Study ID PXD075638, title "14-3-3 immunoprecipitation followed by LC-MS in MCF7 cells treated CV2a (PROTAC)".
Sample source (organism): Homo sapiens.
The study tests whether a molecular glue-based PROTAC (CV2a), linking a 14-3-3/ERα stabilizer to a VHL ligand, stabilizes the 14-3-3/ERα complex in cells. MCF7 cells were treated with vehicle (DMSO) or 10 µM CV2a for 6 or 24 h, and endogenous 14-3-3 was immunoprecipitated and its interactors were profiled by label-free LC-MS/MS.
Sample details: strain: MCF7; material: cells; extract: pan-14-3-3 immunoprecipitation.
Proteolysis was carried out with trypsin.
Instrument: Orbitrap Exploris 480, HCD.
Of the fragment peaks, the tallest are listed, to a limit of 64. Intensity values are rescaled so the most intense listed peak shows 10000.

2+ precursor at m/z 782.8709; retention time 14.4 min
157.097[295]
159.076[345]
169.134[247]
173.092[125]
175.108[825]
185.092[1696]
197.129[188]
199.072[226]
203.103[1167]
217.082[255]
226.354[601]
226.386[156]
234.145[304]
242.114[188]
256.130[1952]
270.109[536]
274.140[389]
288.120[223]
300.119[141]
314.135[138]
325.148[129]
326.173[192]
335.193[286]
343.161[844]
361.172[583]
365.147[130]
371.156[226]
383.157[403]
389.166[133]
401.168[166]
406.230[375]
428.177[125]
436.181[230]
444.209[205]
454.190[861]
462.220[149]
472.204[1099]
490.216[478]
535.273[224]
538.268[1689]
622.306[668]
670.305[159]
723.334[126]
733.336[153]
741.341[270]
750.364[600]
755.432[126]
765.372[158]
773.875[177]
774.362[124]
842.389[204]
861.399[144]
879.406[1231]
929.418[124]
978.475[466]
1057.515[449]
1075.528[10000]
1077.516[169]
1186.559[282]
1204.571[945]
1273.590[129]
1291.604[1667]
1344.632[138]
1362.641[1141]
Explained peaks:
159.076 AS internal
169.134 PV-CO internal
173.092 TA internal
175.108 a2
185.092 b2-H2O
197.129 PV internal
199.072 SE-H2O internal
203.103 b2
217.082 SE internal
234.145 y2
256.130 b3-H2O
270.109 ASE-H2O internal
274.140 b3
288.120 ASE internal
314.135 SEP internal
326.173 EPV internal
335.193 y3
343.161 b4-H2O
361.172 b4
389.166 TASE internal
406.230 y4
444.209 VEQS internal
462.220 a5
472.204 b5-H2O
490.216 b5
535.273 y5
538.268 y10 2+
622.306 y6
670.305 PVEQSE internal
733.336 y7-NH3
750.364 y7
774.362 precursor-NH3 2+
861.399 y8-H2O
879.406 y8
978.475 y9
1057.515 y10-H2O
1075.528 y10
1186.559 y11-H2O
1204.571 y11
1273.590 y12-H2O
1291.604 y12
1344.632 y13-H2O
1362.641 y13
Match: TTASEPVEQSEATSK
Match probability: 0.99
Modified residues: none; Precursor error: +0.5 ppm; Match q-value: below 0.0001; Source protein: Pre-mRNA-splicing regulator WTAP (WTAP, Q15007); Protein positions: 254-268; Neutral mass: 1563.727 Da